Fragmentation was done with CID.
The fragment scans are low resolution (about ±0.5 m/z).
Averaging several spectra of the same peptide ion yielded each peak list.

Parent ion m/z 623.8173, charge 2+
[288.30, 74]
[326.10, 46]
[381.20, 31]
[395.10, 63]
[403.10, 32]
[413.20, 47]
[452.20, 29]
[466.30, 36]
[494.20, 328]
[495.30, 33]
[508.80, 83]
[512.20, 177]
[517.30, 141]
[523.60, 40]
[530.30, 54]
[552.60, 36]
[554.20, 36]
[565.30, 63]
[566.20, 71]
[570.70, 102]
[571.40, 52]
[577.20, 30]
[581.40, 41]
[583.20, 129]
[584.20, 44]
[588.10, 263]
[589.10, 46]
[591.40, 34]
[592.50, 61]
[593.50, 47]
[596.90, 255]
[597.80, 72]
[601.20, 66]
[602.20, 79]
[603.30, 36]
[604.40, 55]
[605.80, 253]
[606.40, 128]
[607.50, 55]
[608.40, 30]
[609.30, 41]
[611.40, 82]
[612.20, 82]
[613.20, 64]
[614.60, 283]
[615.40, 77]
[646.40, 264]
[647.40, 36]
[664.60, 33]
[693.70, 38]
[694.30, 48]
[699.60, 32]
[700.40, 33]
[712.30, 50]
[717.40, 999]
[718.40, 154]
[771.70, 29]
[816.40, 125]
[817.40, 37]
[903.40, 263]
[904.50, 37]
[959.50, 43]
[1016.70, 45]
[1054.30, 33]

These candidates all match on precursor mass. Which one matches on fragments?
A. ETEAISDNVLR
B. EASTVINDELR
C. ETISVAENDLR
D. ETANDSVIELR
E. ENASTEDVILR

C, that is, ETISVAENDLR. b and y ions with a match: 5 for A, 5 for B, 13 for C, 6 for D and 4 for E.

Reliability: secure
Annotated peaks: 288.30 (y2), 517.30 (y4), 646.40 (y5), 717.40 (y6), 816.40 (y7), 903.40 (y8), 1016.70 (y9), 508.80 (y9^2), 530.30 (b5), 601.20 (b6), 959.50 (b9), 700.40 (y6-NH3), 326.10 (b3-H2O), 413.20 (b4-H2O), 512.20 (b5-H2O), 583.20 (b6-H2O), 712.30 (b7-H2O), 614.60 (precursor-H2O^2), 584.20 (b6-H2O iso1), 647.40 (y5 iso1), 718.40 (y6 iso1), 817.40 (y7 iso1), 904.50 (y8 iso1)